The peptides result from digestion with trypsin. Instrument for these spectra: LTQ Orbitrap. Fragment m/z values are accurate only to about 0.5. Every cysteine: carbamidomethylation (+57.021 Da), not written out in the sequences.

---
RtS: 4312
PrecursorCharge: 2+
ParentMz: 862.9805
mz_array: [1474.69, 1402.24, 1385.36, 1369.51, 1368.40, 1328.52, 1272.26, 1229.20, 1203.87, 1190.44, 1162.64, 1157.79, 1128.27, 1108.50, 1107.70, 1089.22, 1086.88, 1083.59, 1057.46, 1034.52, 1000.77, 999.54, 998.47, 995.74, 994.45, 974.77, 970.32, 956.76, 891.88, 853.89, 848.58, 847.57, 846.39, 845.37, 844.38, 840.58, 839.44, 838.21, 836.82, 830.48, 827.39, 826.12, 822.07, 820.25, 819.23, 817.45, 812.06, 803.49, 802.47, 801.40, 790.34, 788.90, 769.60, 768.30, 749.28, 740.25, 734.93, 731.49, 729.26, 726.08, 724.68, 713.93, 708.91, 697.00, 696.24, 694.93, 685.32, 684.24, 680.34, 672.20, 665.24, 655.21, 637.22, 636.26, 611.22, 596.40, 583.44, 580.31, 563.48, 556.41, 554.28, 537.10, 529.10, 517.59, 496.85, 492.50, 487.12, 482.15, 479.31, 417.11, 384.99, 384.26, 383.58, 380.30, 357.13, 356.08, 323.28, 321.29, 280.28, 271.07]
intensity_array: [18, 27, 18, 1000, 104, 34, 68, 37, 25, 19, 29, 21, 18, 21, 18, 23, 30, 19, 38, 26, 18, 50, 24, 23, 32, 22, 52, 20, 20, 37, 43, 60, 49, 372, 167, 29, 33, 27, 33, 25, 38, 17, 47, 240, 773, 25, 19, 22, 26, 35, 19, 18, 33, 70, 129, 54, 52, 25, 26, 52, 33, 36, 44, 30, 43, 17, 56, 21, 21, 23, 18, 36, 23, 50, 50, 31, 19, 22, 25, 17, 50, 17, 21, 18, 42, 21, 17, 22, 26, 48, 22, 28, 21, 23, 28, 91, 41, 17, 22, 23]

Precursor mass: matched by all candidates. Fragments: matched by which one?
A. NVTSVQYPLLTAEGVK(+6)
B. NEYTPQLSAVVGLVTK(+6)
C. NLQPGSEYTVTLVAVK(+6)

The peptide is NLQPGSEYTVTLVAVK(+6) (C). For the b and y ions, the match counts are 1 for A, 2 for B and 14 for C.

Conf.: 98%
Ion assignments: 356.08 b3, 357.13 b3 iso1, 482.15 a5, 636.26 y6, 637.22 y6 iso1, 726.08 b7, 749.28 y14++, 819.23 y8-NH3, 820.25 y8-NH3 iso1, 999.54 y9, 1089.22 b10, 1369.51 y13